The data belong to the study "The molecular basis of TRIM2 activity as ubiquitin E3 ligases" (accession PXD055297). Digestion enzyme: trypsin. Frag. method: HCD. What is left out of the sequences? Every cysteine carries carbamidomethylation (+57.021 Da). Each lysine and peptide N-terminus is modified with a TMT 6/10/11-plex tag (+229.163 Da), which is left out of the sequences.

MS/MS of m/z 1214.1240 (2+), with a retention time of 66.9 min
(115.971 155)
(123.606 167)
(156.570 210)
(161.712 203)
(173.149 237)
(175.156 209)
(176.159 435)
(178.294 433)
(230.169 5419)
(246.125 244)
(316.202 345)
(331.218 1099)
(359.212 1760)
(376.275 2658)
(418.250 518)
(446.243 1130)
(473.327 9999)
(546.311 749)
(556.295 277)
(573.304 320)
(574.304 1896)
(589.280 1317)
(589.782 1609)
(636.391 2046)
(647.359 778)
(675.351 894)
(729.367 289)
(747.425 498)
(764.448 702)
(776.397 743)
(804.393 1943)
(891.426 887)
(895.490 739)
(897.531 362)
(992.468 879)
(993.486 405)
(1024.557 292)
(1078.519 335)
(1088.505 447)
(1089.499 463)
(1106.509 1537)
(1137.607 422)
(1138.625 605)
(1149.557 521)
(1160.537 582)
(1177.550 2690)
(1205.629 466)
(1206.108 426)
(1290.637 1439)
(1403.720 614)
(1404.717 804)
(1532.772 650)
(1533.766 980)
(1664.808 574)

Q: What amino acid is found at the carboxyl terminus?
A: Lysine [K].

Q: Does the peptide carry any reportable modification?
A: No modification to report.

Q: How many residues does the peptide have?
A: Residues: 17.

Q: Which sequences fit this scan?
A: {"ESQTESTNAILEMQYPK": "99%"}

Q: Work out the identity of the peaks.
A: whole tag = 230.169 | a1 = 331.218 | b1 = 359.212 | y1 = 376.275 | a2 = 418.250 | b2 = 446.243 | y2 = 473.327 | a3 = 546.311 | b3-18 = 556.295 | b3 = 574.304 | y3 = 636.391 | a4 = 647.359 | b4 = 675.351 | y4-17 = 747.425 | y4 = 764.448 | a5 = 776.397 | b5 = 804.393 | b6 = 891.426 | y5 = 895.490 | b7 = 992.468 | a8 = 1078.519 | b8-18 = 1088.505 | b8-17 = 1089.499 | b8 = 1106.509 | y7 = 1137.607 | a9 = 1149.557 | b9-17 = 1160.537 | b9 = 1177.550 | b10 = 1290.637 | b11 = 1403.720 | b11 isotope = 1404.717 | b12 = 1532.772 | b12 isotope = 1533.766

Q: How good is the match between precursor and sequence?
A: Taking 1214.1275 as the calculated m/z, the error equals -2.9 ppm.